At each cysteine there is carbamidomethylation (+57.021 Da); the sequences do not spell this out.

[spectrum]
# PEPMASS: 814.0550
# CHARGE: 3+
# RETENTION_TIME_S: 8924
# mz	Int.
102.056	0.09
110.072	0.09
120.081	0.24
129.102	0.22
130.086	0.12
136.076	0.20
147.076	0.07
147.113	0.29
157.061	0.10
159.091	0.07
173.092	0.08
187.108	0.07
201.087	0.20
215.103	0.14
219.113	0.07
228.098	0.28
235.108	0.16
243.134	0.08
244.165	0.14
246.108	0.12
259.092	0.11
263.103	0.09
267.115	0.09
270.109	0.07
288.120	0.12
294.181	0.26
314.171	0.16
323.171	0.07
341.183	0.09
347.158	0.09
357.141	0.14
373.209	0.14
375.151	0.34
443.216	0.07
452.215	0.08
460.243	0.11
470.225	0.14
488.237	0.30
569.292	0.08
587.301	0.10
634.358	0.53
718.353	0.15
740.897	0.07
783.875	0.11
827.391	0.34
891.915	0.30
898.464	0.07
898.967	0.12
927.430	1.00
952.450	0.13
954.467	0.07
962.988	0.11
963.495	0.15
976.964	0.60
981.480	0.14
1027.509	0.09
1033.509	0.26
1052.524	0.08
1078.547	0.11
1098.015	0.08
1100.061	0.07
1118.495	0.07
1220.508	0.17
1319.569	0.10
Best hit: SSAELVAESMGEECRGIPGSVFK
Certainty: 0.99
Alternative assignments: nothing close
Calculated mass: 2439.1410 Da; Mass error: +0.9 ppm; Intensity explained: 71%; From protein: Glycine dehydrogenase (decarboxylating), mitochondrial (GLDC, P23378); Residues: 492-514; Residues the ladder does not order: S1-A3, G11-I17, P18-V21
Fragment assignments: 147.113 [y1] | 294.181 [y2] | 634.358 [y6] | 718.353 [y13^2] | 783.875 [y14^2] | 827.391 [y15^2] | 891.915 [y16^2] | 927.430 [y17^2] | 976.964 [y18^2] | 1033.509 [y19^2] | 246.108 [b3] | 375.151 [b4] | 488.237 [b5] | 587.301 [b6] | 129.102 [y1-18] | 130.086 [y1-17] | 157.061 [b2-18] | 228.098 [b3-18] | 357.141 [b4-18] | 470.225 [b5-18] | 569.292 [b6-18] | 147.076 [a2] | 347.158 [a4] | 460.243 [a5] | 173.092 [int(AE-28)] | 187.108 [int(SV)] | 201.087 [int(AE)] | 243.134 [int(EL)] | 259.092 [int(EE)] | 270.109 [int(SAE-18)] | 288.120 [int(SAE)] | 314.171 [int(AEL)] | 341.183 [int(PGSV)] | 102.056 [immonium E] | 120.081 [immonium F]

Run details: The analysed material came from Homo sapiens. Fragmentation was done with HCD.